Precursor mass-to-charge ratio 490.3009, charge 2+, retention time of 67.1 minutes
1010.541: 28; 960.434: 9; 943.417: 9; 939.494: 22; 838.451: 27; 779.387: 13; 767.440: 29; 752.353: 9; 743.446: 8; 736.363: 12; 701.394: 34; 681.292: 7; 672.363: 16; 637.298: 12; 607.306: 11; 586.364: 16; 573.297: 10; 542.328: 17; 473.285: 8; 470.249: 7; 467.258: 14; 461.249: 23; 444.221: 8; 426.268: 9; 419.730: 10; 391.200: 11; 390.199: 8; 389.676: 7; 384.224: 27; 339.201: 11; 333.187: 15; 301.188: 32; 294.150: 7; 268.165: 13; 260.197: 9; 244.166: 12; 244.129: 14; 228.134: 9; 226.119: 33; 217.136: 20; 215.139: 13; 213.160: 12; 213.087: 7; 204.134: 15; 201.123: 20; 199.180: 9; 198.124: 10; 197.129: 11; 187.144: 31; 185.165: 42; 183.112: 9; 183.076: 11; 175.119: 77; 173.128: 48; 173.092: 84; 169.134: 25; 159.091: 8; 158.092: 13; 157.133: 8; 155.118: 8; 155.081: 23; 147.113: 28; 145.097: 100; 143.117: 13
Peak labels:
y1 +K: 147.11
y2 +G: 204.13
y3 +P: 301.19
y5 +LQ: 542.33
y7 +PQ: 767.44
y7^2: 384.22
b2 +VL: 213.16
a2: 185.17
Possible identities:
#1 VLPQLQPGK, 0.98
Chemical formula: C45H78N12O12
Monoisotopic mass: 978.5862 Da
Explained intensity: 17%
Bond coverage: 5 of 8
Taxon: Rattus norvegicus
Precursor neutral mass: 978.587 Da
Probably co-isolated: TAATIATHDLQAVR (3+, m/z 489.94): b2 173.09, y1 175.12, b3 244.13, y4 473.29, y5 586.36, y6 701.39, y7 838.45, y8 939.49, y9 1010.54

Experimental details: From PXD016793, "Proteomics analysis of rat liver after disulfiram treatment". Sample source (organism): Rattus norvegicus. Conditions of this sample: strain: Sprague-Dawley; material: liver; treatment: disulfiram; dose: 100 mg/kg body weight; medium: standard diet; time: 12 weeks. Proteins were cut into peptides with trypsin. The instrument was Q Exactive, and the fragmentation method was HCD.